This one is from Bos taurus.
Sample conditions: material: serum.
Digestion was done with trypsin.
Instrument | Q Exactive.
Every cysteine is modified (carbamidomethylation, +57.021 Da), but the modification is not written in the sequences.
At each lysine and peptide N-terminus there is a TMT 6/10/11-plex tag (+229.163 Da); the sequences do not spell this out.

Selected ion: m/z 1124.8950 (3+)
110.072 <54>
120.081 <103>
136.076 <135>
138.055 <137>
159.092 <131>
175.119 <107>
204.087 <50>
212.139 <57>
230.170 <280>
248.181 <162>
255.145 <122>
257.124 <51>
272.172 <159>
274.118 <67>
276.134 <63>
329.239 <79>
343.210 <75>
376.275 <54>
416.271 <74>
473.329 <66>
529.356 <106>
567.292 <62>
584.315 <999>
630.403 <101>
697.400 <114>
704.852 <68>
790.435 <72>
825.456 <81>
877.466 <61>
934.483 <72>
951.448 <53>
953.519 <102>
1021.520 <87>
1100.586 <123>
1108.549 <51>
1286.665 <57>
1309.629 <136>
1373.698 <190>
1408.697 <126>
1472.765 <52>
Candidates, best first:
  VSITCSGSSSNVGTGNYVSWFQQIPGSAPR | 90%
Mods: only the fixed ones | Monoisotopic mass: 3371.6407 Da | Error: +6.6 ppm | Bonds covered: 22 of 29 | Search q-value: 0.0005
Peaks accounted for: [(175.119, "y1 +R"), (272.172, "y2 +P"), (343.210, "y3 +A"), (584.315, "y6 +PGS"), (697.400, "y7 +I"), (825.456, "y8 +Q"), (953.519, "y9 +Q"), (1100.586, "y10 +F"), (1286.665, "y11 +W"), (1373.698, "y12 +S"), (1472.765, "y13 +V"), (329.239, "b1 +V"), (416.271, "b2 +S"), (529.356, "b3 +I"), (630.403, "b4 +T"), (790.435, "b5 +C"), (877.466, "b6 +S"), (934.483, "b7 +G"), (1021.520, "b8 +S"), (1108.549, "b9 +S"), (1309.629, "b11 +SN"), (1408.697, "b12 +V"), (255.145, "y2-17"), (567.292, "y6-17"), (257.124, "internal QQ"), (274.118, "internal SW"), (276.134, "internal FQ"), (120.081, "F immonium"), (136.076, "Y immonium"), (159.092, "W immonium"), (230.170, "tag ion")]